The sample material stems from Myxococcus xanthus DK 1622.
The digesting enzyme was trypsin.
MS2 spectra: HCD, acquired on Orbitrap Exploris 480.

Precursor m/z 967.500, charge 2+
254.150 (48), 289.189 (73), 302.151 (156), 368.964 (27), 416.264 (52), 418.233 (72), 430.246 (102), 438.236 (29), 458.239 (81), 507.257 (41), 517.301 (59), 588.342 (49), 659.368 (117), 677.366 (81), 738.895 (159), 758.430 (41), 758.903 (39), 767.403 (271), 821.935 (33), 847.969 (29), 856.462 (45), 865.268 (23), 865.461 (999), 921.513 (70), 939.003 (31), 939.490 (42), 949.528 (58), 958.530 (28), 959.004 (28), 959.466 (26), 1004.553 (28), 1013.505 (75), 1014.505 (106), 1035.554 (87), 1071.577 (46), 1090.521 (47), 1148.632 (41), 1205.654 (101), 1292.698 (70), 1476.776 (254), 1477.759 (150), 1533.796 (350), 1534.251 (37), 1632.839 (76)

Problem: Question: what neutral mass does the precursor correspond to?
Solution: 1932.985 Da, obtained as 2 × (m/z − 1.00728).

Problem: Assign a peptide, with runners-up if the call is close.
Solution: GFPVGPSSGLNYVAAVEAAK (very high)

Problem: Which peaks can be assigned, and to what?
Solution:
y18^2: 865.461
y16: 1533.796
y16^2: 767.403
y15: 1476.776
y15^2: 738.895
b3: 302.151
y7: 659.368
a5: 430.246
y12: 1205.654
y10: 1035.554
b5: 458.239
y17: 1632.839
b11: 1013.505
y3: 289.189
y4: 418.233
y13: 1292.698
y9: 921.513
y5: 517.301
y6: 588.342
internal PVG: 254.150
y18-H2O^2: 856.462
y8: 758.430
y11: 1148.632
y19^2: 939.003
internal PVGPS: 438.236
prec-NH3^2: 959.004

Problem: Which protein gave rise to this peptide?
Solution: Cysteine synthase (MXAN_0992, Q1DDM0), residues 266 to 285.